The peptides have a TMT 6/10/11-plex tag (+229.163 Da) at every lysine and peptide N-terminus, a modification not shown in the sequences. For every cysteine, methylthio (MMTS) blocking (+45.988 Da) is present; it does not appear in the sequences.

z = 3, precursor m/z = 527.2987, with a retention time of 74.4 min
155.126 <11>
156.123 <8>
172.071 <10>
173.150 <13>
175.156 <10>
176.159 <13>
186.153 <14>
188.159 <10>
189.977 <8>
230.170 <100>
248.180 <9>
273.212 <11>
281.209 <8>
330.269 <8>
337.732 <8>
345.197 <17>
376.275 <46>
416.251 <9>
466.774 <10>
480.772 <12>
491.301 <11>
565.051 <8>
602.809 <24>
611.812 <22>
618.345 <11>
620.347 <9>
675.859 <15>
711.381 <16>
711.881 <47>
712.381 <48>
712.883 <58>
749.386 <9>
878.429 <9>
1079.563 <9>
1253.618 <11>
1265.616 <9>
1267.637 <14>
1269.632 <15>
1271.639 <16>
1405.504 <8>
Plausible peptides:
  DKEEEDK	99%
Mass error: +2.1 ppm | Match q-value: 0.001 | Protein match: Heat shock protein 90 alpha family class A member 1 (HSP90AA1, A0A5F9CS69) | Taxon: Oryctolagus cuniculus | Observed mass: 1578.874 Da
Peak labels: 376.275 y1 +K, 491.301 y2 +D, 620.347 y3 +E, 749.386 y4 +E, 878.429 y5 +E, 618.345 y6^2 +K, 345.197 b1 +D, 416.251 b3^2 +KE, 480.772 b4^2 +E, 602.809 b6^2 +ED, 230.170 cleaved tag

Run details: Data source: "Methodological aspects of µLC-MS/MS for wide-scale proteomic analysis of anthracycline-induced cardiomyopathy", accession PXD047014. The analysed material came from Oryctolagus cuniculus. The sample: strain: New Zealand White; material: left ventricular myocardium; tmt channels: daunorubicin-treated and saline control, 3 animals each. Digestion: trypsin. Mass spectrometer Q Exactive, fragmentation HCD.